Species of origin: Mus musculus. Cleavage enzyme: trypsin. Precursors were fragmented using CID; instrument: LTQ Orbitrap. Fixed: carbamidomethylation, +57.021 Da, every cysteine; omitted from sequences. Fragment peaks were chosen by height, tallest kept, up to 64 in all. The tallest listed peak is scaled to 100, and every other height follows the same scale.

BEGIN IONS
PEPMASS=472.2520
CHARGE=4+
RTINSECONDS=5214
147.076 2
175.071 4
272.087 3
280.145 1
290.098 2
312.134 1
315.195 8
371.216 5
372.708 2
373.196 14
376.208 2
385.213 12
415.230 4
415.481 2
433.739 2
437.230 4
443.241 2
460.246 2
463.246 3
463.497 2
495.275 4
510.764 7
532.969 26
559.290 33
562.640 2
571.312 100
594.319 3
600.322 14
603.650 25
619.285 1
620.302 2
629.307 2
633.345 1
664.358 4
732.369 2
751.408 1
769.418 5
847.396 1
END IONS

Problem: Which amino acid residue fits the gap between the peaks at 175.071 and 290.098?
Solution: The step is 115.027; aspartate (D) has residue mass 115.027 and matches it.

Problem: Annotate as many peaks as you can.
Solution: [(147.076, "a2"), (175.071, "b2"), (272.087, "b3-H2O"), (280.145, "b5^2"), (290.098, "b3"), (315.195, "y5^2"), (372.708, "y6^2"), (373.196, "y9^3"), (376.208, "b7-H2O^2"), (385.213, "b7^2"), (433.739, "b8^2"), (437.230, "y7^2"), (443.241, "y11^3"), (495.275, "y12^3"), (510.764, "y8^2"), (532.969, "y13^3"), (571.312, "y14^3"), (600.322, "y15^3"), (620.302, "b11-H2O^2"), (629.307, "b11^2"), (664.358, "y11^2"), (751.408, "b7-H2O"), (769.418, "b7")]

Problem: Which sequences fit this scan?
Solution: SSDIRPLPFEDLNARR (99%)

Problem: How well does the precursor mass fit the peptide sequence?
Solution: The error is -0.9 ppm, given a calculated m/z of 472.2524.